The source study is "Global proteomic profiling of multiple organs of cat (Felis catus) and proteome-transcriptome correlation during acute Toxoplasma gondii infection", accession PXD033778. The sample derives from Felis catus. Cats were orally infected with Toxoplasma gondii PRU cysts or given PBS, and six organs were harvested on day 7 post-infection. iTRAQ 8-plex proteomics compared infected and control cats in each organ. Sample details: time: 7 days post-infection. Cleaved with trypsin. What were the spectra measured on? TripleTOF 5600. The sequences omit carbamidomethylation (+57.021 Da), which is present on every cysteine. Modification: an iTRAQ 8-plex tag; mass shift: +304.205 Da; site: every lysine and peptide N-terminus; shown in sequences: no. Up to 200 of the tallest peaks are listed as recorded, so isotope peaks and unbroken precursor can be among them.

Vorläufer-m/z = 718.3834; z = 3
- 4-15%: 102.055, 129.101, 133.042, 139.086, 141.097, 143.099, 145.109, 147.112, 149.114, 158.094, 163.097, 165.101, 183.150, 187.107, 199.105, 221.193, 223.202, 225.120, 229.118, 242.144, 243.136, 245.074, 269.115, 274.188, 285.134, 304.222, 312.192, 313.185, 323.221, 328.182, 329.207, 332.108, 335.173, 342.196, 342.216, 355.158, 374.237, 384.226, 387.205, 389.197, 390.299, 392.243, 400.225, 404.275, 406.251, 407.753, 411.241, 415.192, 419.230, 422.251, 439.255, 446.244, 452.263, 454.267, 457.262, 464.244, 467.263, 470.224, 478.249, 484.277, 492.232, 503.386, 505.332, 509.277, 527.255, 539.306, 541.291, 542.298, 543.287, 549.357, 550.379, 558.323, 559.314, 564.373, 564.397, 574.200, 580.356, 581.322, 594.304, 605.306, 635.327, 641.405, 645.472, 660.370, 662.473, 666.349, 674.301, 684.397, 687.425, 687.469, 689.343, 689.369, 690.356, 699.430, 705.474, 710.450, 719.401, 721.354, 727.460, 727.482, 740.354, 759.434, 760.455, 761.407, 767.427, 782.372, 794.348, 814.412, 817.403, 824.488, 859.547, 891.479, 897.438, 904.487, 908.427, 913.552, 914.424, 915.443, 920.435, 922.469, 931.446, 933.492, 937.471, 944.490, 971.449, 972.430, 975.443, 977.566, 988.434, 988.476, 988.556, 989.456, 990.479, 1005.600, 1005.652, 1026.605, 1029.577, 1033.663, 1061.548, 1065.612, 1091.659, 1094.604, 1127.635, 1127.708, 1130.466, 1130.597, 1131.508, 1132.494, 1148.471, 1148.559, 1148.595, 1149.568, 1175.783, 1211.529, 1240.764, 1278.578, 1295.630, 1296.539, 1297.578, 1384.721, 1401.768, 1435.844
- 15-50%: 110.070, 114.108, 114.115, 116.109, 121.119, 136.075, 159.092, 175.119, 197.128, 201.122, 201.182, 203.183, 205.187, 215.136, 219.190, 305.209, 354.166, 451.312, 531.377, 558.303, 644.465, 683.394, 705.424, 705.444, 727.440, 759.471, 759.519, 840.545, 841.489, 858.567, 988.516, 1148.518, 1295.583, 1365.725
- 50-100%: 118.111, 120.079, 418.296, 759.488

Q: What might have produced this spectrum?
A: LILDVFCGNQMHFVR
Certainty: 99%
Other candidates: none close

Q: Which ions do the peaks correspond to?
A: 418.296 [b1], 759.488 [b4], 118.111 [reporter ion], 114.108 [reporter ion], 110.070 [imm. H], 121.119 [reporter ion], 116.109 [reporter ion], 531.377 [b2], 1148.518 [y9], 175.119 [y1], 1295.583 [y10], 858.567 [b5], 840.545 [b5-H2O], 114.115 [reporter ion], 644.465 [b3], 931.446 [y7], 133.042 [imm. C(cam)], 390.299 [a1], 158.094 [y1-NH3], 988.476 [y8], 503.386 [a2], 817.403 [y6], 274.188 [y2], 689.343 [y5], 541.291 [y4-NH3], 914.424 [y7-NH3], 558.323 [y4], 971.449 [y8-NH3], 645.472 [b3 M+1]

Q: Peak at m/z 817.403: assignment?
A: Peak m/z 817.403 -> y6: the last 6 residues (QMHFVR), charge 1+.

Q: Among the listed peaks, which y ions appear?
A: y1, y2, y4, y5, y6, y7, y8, y9 and y10.

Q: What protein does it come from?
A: Glucose-6-phosphate 1-dehydrogenase (G6PD, A0ABI7VT67), residues 480 to 494.